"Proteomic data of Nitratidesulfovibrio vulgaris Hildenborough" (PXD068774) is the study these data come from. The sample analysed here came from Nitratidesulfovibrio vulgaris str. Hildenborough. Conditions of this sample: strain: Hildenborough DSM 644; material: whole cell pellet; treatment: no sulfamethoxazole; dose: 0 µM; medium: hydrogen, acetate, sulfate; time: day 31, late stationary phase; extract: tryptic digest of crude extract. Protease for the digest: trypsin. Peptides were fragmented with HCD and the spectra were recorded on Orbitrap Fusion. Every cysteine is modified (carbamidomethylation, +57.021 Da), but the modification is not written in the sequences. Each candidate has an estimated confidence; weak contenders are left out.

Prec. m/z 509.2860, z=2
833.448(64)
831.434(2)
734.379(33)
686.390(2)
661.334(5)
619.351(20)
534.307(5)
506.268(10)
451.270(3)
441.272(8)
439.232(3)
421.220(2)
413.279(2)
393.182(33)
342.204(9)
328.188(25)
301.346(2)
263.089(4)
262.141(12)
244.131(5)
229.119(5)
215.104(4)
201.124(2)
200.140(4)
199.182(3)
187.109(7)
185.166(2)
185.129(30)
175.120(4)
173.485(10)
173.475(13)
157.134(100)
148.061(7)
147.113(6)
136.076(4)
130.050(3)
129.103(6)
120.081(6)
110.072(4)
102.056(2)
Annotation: 147.113 y1, 262.141 y2, 393.182 y3, 506.268 y4, 619.351 y5, 734.379 y6, 833.448 y7, 185.129 b2, 129.103 y1-H2O, 244.131 y2-H2O, 157.134 a2, 187.109 internal-VD-CO, 201.124 internal-DL-CO, 215.104 internal-VD, 229.119 internal-DL, 328.188 internal-IVD, 342.204 internal-DLI, 441.272 internal-IVDL
Sequence: AIVDLIMDK
Reliability: 0.99
Modified residues: none
Chemical formula: C45H80N10O14S
Monoisotopic mass: 1016.5576 Da
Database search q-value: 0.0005
Order not fixed by the main ion series: A1-I2